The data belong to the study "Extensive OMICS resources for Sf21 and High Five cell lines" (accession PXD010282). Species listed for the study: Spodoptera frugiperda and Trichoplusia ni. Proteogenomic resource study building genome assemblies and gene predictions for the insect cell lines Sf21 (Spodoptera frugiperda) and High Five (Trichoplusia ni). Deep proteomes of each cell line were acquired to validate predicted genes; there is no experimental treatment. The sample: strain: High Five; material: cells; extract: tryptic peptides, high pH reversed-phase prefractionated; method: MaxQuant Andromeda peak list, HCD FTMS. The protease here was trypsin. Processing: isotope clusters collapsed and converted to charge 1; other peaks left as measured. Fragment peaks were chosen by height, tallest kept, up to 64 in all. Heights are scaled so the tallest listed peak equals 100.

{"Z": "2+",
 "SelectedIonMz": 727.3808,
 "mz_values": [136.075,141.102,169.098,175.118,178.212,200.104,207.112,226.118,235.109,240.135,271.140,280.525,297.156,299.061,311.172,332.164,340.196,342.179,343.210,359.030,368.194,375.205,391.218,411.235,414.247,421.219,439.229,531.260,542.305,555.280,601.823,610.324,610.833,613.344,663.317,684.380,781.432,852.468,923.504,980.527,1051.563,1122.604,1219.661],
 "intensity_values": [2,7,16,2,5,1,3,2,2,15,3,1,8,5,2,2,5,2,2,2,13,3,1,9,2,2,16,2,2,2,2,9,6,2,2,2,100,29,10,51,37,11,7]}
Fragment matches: 175.118 is y1 | 343.210 is y3 | 414.247 is y4 | 542.305 is y6 | 613.344 is y7 | 684.380 is y8 | 781.432 is y9 | 391.218 is y9++ | 852.468 is y10 | 923.504 is y11 | 980.527 is y12 | 1051.563 is y13 | 1122.604 is y14 | 1219.661 is y15 | 610.324 is y15++ | 235.109 is b2 | 332.164 is b3 | 531.260 is b6 | 601.823 is y15-NH3++ | 207.112 is a2 | 141.102 is internal AP-CO | 169.098 is internal AP | 200.104 is internal AAG | 240.135 is internal APA | 271.140 is internal AAGA | 297.156 is internal PAAG | 311.172 is internal APAA | 368.194 is internal PAAGA | 439.229 is internal PAAGAA | 136.075 is imm. Y
Sequence: YAPAAGAAPAAGAAPAR
Reliability: 0.99
Could also be: nothing close
Monoisotopic mass: 1452.7474 Da
Mass error: -0.2 ppm
Explained intensity: 89%
Backbone bonds with an ion: 13 of 16
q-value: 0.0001
From protein: Regulator of G-protein signaling loco isoform X1 (LOC113502048, A0A7E5WEV4)
Species: Trichoplusia ni